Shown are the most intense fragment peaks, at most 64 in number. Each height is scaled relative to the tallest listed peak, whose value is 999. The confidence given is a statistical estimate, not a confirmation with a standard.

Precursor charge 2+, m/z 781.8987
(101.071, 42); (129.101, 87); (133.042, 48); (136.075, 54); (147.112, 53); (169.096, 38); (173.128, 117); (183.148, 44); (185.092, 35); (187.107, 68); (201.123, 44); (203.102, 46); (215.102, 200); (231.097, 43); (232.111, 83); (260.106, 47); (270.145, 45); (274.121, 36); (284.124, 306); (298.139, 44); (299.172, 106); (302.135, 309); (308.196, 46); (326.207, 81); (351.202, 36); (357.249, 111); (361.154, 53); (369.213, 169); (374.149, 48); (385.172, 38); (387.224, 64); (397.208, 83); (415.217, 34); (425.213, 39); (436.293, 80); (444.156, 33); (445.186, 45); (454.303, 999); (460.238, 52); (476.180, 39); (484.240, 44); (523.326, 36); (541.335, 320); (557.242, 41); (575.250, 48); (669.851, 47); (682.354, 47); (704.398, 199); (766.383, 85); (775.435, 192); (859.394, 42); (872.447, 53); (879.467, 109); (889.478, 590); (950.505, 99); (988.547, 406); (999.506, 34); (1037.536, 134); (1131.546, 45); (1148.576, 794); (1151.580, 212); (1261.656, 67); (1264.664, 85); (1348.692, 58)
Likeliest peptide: VDSIC(+57.02)VNAYSPPLK
Probability correct: 99%
PTMs: carbamidomethylation on C5 | Chemical formula: C69H111N17O22S | Precursor mass error: +1.2 ppm | Intensity explained: 77% | Bond coverage: 11 of 13 | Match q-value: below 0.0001 | Protein: Inactive ATP-dependent zinc metalloprotease FTSHI 2 (KIW84_058165, A0A9D5APW6) | Measured neutral mass: 1561.783 Da
Peak annotations:
147.11 y_1
357.25 y_3
454.30 y_4
541.34 y_5
704.40 y_6
775.44 y_7
889.48 y_8
988.55 y_9
1148.58 y_10
1261.66 y_11
1348.69 y_12
215.10 b_2
302.14 b_3
415.22 b_4
575.25 b_5
859.39 b_8
129.10 y_1-H2O
436.29 y_4-H2O
523.33 y_5-H2O
872.45 y_8-NH3
1131.55 y_10-NH3
284.12 b_3-H2O
397.21 b_4-H2O
557.24 b_5-H2O
187.11 a_2
387.22 a_4
173.13 SI-CO internal
185.09 SP internal
201.12 SI internal
232.11 C(+57.02)V-CO internal
260.11 C(+57.02)V internal
274.12 IC(+57.02) internal
308.20 PPL internal
361.15 SIC(+57.02) internal
374.15 C(+57.02)VN internal
445.19 C(+57.02)VNA internal
476.18 DSIC(+57.02) internal
133.04 Imm-C(cam)
136.08 Imm-Y
Apparently also in the isolation window: IGQLNSAINNIYSR [z=2] - b_3 299.17, y_3 425.21, y_6 766.38, y_7 879.47, y_8 950.51, y_9 1037.54, y_10 1151.58, y_11 1264.66

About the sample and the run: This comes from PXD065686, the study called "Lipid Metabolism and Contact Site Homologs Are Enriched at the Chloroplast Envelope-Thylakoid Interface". Source species: Lathyrus oleraceus. Digested with trypsin. Data were collected on Orbitrap Eclipse.